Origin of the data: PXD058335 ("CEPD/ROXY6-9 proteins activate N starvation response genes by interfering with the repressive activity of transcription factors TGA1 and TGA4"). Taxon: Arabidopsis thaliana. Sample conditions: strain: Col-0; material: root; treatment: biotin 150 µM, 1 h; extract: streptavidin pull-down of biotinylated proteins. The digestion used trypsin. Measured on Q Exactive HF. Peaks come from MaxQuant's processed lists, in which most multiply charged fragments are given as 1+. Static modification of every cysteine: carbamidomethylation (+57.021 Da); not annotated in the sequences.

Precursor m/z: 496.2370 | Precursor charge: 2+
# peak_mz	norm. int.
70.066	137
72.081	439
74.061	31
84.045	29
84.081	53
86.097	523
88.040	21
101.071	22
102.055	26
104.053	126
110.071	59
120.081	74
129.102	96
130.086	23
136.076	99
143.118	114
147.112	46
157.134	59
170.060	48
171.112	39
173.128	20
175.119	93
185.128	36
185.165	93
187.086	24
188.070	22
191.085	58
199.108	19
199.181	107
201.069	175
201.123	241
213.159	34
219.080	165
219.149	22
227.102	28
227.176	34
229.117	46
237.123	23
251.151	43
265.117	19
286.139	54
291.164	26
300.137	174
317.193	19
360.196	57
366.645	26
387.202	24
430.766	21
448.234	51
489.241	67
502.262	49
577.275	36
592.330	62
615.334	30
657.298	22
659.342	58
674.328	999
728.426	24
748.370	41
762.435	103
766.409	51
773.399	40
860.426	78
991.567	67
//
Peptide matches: {"MSVPELCR": "99%"}
Modifications: only the fixed ones; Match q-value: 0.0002; Neutral mass: 990.459 Da; Order not fixed by the main ion series: L6-C7
Labelled peaks:
| m/z | ion |
|---|---|
| 674.328 | y5 |
| 86.097 | immonium L/I |
| 72.081 | immonium V |
| 201.069 | b2-H2O |
| 300.137 | b3-H2O |
| 219.080 | b2 |
| 70.066 | immonium P |
| 104.053 | immonium M |
| 175.119 | y1 |
| 860.426 | y7 |
| 191.085 | a2 |
| 448.234 | y3 |
| 773.399 | y6 |
| 577.275 | y4 |
| 84.045 | immonium E-H2O |
| 227.102 | PE internal |
| 102.055 | immonium E |
| 387.202 | y6^2 |
| 657.298 | y5-NH3 |
| 199.108 | PE-CO internal |